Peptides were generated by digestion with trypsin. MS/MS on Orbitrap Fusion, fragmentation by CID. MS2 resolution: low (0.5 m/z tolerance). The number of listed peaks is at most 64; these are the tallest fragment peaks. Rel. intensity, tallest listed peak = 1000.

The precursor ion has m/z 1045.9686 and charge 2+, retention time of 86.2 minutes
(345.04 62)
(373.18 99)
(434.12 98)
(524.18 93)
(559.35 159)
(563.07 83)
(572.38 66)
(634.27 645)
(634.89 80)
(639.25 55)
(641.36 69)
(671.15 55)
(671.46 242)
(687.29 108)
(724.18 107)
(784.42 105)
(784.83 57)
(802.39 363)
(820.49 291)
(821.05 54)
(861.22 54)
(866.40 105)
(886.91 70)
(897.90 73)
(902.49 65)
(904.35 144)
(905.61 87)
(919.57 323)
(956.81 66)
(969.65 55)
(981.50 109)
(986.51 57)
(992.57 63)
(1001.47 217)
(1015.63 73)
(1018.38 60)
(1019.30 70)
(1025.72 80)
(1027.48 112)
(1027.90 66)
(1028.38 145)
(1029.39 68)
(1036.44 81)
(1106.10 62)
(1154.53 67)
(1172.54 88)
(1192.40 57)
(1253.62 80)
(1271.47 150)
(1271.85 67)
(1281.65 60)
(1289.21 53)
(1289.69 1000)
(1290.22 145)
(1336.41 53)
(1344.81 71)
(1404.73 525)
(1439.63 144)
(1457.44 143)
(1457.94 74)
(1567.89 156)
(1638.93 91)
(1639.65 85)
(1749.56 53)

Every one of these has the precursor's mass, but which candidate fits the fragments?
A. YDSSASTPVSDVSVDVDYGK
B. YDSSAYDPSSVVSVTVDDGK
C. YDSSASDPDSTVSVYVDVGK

Option: B; peptide: YDSSAYDPSSVVSVTVDDGK. The b and y ions that match come to 6 for A, 18 for B and 7 for C.

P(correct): 0.99
Assignments:
434.12  y4
524.18  b5
634.27  y6
687.29  b6
784.42  b7-H2O or y15^2+
802.39  b7
820.49  y8
897.90  y18-H2O^2+
902.49  y9-NH3
919.57  y9
986.51  b9
1001.47  y10-NH3
1018.38  y10
1154.53  b11-H2O
1172.54  b11
1253.62  b12-H2O
1271.47  b12
1289.69  y13
1404.73  y14
1439.63  b14-H2O
1457.44  b14
1567.89  y15
1638.93  y16
1639.65  b16-H2O